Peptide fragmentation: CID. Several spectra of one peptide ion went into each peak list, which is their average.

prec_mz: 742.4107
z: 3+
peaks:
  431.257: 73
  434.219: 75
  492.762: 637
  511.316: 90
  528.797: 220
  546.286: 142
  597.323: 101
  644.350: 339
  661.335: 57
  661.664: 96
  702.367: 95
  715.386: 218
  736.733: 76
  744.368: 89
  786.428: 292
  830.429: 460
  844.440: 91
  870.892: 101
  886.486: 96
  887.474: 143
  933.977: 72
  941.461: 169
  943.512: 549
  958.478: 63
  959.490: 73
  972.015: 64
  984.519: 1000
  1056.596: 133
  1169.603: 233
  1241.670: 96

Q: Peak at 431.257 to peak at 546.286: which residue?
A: Spacing 115.029 -> aspartate (D), residue mass 115.027.

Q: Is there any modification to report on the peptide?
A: Negative.

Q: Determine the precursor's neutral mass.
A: A neutral mass of 2224.210 Da follows from (m/z − 1.00728) × 3.

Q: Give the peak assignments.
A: y4 (434.219), y6 +PI (644.350), y7 +A (715.386), y8 +A (786.428), y9 +T (887.474), y10 +P (984.519), y10^2 (492.762), y12 +GQ (1169.603), b4 (431.257), b5 +D (546.286), b7 +VG (702.367), b8 +Q (830.429), b9 +I (943.512), b10 +I (1056.596), b12 +GQ (1241.670), parent-NH3^3 (736.733)

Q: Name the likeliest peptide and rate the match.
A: VAIFDVGQIIGQPTAAPITADK
Conf.: 99%